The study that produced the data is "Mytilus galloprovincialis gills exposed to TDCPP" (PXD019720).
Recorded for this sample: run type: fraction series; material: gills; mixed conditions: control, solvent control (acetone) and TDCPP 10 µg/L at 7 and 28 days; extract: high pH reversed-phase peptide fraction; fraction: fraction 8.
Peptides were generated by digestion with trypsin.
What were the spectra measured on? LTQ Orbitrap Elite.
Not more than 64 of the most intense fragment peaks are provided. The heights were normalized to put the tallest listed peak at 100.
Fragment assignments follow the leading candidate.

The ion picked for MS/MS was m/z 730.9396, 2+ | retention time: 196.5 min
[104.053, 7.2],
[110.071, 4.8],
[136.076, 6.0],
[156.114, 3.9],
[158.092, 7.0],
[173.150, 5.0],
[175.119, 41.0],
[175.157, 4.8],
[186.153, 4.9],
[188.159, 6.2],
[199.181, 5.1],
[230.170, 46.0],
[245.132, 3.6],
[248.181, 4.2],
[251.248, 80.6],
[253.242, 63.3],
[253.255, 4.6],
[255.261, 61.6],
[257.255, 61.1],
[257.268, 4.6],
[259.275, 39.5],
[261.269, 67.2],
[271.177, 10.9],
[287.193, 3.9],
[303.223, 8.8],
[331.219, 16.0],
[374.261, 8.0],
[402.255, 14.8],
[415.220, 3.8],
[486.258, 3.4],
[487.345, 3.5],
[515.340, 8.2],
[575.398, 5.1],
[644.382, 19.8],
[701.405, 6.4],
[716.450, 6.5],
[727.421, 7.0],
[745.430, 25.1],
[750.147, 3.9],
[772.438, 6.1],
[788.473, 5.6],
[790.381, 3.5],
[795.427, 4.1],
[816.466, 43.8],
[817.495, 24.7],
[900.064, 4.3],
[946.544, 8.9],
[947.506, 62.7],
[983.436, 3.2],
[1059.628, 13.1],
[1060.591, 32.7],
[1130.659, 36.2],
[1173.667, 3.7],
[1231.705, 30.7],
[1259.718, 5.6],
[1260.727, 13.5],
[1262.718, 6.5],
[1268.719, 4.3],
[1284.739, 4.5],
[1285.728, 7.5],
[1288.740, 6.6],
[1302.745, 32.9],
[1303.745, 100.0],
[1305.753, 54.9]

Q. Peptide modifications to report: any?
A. Yes. Present: a TMT 6/10/11-plex tag on the N-terminus.

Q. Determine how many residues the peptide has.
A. The peptide is 11 residues long.

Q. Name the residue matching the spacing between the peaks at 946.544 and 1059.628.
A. With a residue mass of 113.084, leucine or isoleucine (L/I) matches the gap of 113.084.

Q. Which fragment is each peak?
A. 175.12 -> y1; 716.45 -> y6; 817.50 -> y7; 946.54 -> y8; 1059.63 -> y9; 1130.66 -> y10; 331.22 -> b1; 402.26 -> b2; 515.34 -> b3; 644.38 -> b4; 745.43 -> b5; 816.47 -> b6; 947.51 -> b7; 1060.59 -> b8; 1173.67 -> b9; 158.09 -> y1-NH3; 271.18 -> y2-NH3; 727.42 -> b5-H2O; 303.22 -> a1; 374.26 -> a2; 487.35 -> a3; 788.47 -> a6; 415.22 -> int ALET; 104.05 -> immonium M; 230.17 -> intact tag

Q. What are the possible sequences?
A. (tmt)-TALETAMLLLR
Est. probability: 99%
Competing matches: none close

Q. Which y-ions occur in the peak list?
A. y1, y6, y7, y8, y9 and y10.